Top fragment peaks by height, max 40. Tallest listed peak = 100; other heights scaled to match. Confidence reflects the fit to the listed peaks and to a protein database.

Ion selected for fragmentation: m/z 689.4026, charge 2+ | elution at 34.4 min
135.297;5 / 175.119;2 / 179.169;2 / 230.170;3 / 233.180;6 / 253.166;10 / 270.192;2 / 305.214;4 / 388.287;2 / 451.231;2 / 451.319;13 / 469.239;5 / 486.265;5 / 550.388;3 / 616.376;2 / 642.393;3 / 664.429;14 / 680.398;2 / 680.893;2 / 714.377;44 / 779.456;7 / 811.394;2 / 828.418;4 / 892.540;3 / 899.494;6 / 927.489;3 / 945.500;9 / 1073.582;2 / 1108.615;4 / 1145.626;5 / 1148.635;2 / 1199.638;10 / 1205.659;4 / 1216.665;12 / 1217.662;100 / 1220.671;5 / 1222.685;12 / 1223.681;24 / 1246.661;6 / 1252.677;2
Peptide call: LRSEIDNVK[TMTpro] 0.99
Modifications: a TMTpro tag on K9; Calculated monoisotopic mass: 1376.7948 Da; Precursor mass error: -3.0 ppm; Bond coverage: 6 of 8; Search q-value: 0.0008; Protein: Keratin, type II cytoskeletal 1 (KRT1, P04264); Taxon: Homo sapiens; Neutral mass: 1376.791 Da; Order taken from the database: L1-R2, S3-E4
What each peak is: b2-NH3 = 253.17 | b2 = 270.19 | intact tag = 305.21 | y1 = 451.32 | b4-NH3 = 469.24 | b4 = 486.27 | y2 = 550.39 | y3 = 664.43 | precursor-H2O++ = 680.40 | precursor-NH3++ = 680.89 | b6 = 714.38 | y4 = 779.46 | b7-NH3 = 811.39 | b7 = 828.42 | y5 = 892.54 | a8 = 899.49 | b8 = 927.49 | y7 = 1108.62

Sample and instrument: Species of origin: Homo sapiens. Digest: trypsin. Precursors were fragmented using HCD; instrument: Orbitrap Exploris 480.